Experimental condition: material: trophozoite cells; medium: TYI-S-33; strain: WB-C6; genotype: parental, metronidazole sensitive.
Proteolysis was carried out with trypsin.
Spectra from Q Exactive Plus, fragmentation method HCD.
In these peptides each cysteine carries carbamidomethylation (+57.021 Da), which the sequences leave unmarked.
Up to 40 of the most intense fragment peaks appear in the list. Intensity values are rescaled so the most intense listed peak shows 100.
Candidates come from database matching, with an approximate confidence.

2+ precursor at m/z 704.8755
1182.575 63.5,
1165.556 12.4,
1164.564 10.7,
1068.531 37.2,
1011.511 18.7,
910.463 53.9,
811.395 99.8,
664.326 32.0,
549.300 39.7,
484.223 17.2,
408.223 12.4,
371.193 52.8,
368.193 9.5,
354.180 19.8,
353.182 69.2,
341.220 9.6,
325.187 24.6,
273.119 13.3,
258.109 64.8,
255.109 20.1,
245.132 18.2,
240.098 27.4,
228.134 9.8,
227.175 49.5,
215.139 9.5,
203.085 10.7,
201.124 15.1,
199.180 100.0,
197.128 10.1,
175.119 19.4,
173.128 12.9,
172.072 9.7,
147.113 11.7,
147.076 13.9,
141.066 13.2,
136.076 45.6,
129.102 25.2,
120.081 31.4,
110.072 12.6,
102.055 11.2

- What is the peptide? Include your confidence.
  LLNGTVFDSSVTR
Probability: 0.99

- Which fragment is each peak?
  199.180 = a(2) | 811.395 = y(7) | 1182.575 = y(11) | 910.463 = y(8) | 227.175 = b(2) | 549.300 = y(5) | 1068.531 = y(10) | 664.326 = y(6) | 120.081 = immonium F | 255.109 = internal-NGT-H2O | 175.119 = y(1) | 1011.511 = y(9) | 201.124 = internal-TV | 273.119 = internal-NGT | 173.128 = internal-TV-CO | 1165.556 = y(11)-NH3 | 1164.564 = y(11)-H2O | 228.134 = internal-LN | 172.072 = internal-NG | 341.220 = b(3)

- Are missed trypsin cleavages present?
  None present.

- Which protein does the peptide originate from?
  peptidylprolyl isomerase (GL50803_003643, A8BAF3, Giardia intestinalis), residues 78 to 90.